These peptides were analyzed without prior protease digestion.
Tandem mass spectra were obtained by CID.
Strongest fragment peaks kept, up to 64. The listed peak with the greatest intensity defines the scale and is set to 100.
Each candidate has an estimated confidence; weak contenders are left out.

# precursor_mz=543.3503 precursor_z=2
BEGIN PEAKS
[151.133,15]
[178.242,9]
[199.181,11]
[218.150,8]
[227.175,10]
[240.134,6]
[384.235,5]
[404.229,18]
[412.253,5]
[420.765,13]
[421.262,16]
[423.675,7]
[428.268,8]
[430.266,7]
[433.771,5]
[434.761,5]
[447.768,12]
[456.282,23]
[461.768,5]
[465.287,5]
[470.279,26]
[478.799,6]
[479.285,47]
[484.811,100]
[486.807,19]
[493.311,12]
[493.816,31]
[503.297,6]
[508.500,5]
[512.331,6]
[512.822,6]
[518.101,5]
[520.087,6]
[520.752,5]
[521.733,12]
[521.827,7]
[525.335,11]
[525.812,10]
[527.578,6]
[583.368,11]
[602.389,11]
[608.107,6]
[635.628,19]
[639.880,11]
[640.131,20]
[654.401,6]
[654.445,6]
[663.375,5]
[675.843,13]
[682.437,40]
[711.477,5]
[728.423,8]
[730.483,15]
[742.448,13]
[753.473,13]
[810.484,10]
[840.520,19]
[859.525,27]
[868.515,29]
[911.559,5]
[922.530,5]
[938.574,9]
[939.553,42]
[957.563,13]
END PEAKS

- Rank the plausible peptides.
  ILEKKVEKV [99%]

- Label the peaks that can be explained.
  199.181 -> a2; 227.175 -> b2; 412.253 -> b7-NH3++; 420.765 -> b7++; 421.262 -> y7-H2O++; 430.266 -> y7++; 456.282 -> y4-H2O; 484.811 -> b8++; 486.807 -> y8++; 602.389 -> y5; 711.477 -> b6; 730.483 -> y6; 840.520 -> b7; 859.525 -> y7

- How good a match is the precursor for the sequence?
  m/z calculated: 543.3501. Resulting error: +0.4 ppm.

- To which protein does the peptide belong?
  Heat shock protein HSP 90-alpha (HSP90AA1, P07900), residues 578 to 586.

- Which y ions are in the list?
  y5, y6, y7 and y8.